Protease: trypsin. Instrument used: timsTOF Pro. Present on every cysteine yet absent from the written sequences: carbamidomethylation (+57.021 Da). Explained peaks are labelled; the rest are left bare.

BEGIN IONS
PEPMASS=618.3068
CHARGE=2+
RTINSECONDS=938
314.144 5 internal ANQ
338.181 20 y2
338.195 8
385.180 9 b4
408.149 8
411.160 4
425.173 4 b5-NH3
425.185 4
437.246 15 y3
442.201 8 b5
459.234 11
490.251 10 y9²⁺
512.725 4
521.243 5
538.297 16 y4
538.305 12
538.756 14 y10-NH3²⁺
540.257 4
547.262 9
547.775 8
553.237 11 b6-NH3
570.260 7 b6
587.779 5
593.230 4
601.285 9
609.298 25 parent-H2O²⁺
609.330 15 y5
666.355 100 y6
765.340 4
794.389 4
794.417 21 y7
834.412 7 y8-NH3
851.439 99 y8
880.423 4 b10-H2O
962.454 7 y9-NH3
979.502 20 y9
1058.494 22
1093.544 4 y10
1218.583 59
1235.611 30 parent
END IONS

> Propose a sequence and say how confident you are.
AANQGQGATVYR
Estimated confidence: 0.99

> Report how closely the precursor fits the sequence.
The theoretical m/z is 618.3100, which gives an error of -5.2 ppm.

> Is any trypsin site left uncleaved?
It has none.

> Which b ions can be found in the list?
b4, b5 and b6.

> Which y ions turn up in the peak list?
y2, y3, y4, y5, y6, y7, y8, y9 and y10.